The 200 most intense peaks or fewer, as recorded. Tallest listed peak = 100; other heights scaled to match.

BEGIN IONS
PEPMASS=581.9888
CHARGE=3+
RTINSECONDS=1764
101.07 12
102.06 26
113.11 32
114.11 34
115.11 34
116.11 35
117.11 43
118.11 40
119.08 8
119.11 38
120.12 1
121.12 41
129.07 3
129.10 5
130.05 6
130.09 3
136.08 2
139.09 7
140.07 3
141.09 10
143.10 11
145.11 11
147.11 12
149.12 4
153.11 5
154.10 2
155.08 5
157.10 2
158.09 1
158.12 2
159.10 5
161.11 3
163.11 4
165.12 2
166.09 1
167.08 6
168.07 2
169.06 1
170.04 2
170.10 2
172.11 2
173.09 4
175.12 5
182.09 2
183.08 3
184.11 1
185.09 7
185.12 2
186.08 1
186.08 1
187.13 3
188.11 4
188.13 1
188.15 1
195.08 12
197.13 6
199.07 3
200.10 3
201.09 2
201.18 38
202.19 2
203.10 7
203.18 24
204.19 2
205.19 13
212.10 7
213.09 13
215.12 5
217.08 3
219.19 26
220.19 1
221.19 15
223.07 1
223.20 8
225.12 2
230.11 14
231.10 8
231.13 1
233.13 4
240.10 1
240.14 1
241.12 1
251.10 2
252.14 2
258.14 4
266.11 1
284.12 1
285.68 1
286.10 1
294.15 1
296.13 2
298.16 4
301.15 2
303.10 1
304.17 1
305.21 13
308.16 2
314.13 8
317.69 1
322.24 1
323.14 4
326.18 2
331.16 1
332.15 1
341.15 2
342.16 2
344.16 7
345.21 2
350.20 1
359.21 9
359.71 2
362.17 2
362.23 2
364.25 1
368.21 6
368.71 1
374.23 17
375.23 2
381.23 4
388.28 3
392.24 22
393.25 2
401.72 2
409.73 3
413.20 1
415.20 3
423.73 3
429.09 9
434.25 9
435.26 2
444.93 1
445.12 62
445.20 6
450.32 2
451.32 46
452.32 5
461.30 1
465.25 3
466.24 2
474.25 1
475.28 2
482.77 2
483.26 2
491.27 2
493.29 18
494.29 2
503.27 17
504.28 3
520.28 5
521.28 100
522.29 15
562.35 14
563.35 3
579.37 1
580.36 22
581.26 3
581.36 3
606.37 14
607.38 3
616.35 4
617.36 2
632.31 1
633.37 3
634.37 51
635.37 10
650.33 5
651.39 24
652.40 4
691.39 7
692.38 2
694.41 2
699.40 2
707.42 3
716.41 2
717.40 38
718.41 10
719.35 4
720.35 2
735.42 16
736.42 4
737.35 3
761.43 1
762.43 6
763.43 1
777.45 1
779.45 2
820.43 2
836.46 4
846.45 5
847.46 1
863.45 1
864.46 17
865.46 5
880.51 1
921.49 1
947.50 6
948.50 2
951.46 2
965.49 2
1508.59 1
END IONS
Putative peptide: (itraq8)-SELTETQAEK(itraq8) 99%
Mods: an iTRAQ 8-plex tag on the N-terminus and an iTRAQ 8-plex tag on K10
Chemical formula: C60[13C]14H126N18[15N]2O27
Explained intensity: 61%
Cleavages seen: 9 of 9
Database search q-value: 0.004
Order not shown by the fragments: none
Marked peaks: 451.32 y1 | 580.36 y2 | 651.39 y3 | 779.45 y4 | 392.24 b1 | 521.28 b2 | 634.37 b3 | 735.42 b4 | 864.46 b5 | 562.35 y2-H2O | 633.37 y3-H2O | 317.69 y3-NH3++ | 761.43 y4-H2O | 762.43 y4-NH3 | 381.23 y4-H2O++ | 503.27 b2-H2O | 616.35 b3-H2O | 717.40 b4-H2O | 846.45 b5-H2O | 947.50 b6-H2O | 364.25 a1 | 493.29 a2 | 606.37 a3 | 707.42 a4 | 836.46 a5 | 172.11 int(QA-CO) | 173.09 int(AE-CO) | 183.08 int(AE-H2O) | 200.10 int(QA) | 201.09 int(AE) | 203.10 int(TE-CO) | 212.10 int(TQ-H2O) | 213.09 int(TE-H2O) | 230.11 int(TQ) | 231.10 int(TE) | 301.15 int(TQA) | 314.13 int(TET-H2O) | 332.15 int(TET) | 101.07 immonium Q | 102.06 immonium E | 305.21 whole tag | 113.11 tag reporter | 114.11 tag reporter | 115.11 tag reporter | 116.11 tag reporter | 117.11 tag reporter | 118.11 tag reporter | 119.11 tag reporter | 120.12 tag reporter | 121.12 tag reporter | 393.25 b1 M+1 | 452.32 y1 M+1 | 494.29 a2 M+1 | 504.28 b2-H2O M+1 | 522.29 b2 M+1 | 563.35 y2-H2O M+1 | 581.36 y2 M+1 | 607.38 a3 M+1 | 617.36 b3-H2O M+1 | 635.37 b3 M+1 | 652.40 y3 M+1 | 718.41 b4-H2O M+1 | 736.42 b4 M+1 | 763.43 y4-NH3 M+1 | 847.46 b5-H2O M+1 | 865.46 b5 M+1 | 948.50 b6-H2O M+1

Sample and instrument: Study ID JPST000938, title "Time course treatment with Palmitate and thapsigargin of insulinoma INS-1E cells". organism=Rattus rattus. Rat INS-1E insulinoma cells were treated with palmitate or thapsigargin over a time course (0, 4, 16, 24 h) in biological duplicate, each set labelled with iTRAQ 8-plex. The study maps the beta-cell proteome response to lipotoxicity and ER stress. The sample: material: INS-1E insulinoma cells; strain: INS-1E. The protein sample was treated with trypsin for digestion. Acquired on LTQ Orbitrap Velos with HCD.